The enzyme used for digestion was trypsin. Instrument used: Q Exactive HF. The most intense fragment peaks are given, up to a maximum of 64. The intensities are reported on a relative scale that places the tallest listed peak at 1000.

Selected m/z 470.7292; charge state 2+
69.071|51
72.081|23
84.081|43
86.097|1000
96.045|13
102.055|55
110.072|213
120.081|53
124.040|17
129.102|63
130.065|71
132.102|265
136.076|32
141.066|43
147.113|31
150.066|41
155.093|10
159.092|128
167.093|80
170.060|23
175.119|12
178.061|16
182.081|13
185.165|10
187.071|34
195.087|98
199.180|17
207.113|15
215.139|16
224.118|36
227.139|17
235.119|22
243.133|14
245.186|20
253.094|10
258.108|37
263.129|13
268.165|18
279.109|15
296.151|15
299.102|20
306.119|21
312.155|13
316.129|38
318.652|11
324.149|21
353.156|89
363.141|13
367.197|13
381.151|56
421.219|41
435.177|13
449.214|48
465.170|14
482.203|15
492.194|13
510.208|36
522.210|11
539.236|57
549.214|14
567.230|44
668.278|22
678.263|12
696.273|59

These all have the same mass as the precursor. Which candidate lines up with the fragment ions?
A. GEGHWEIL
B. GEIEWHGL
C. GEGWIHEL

A, sequence GEGHWEIL. Matching b and y ions: 6 for A, 2 for B and 2 for C.

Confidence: good, 95%
Peak annotations: imm(L/I) (86.097); y1 (132.102); imm(H) (110.072); imm(W) (159.092); int. GH (195.087); a4 (353.156); int. GH-CO (167.093); b6 (696.273); a5 (539.236); b4 (381.151); imm(E) (102.055); b5 (567.230); int. WE (316.129); int. EGHW (510.208); b2 (187.071); a6 (668.278); y2 (245.186); int. EI-CO (215.139); int. EI (243.133); b4-H2O (363.141); b6-H2O (678.263)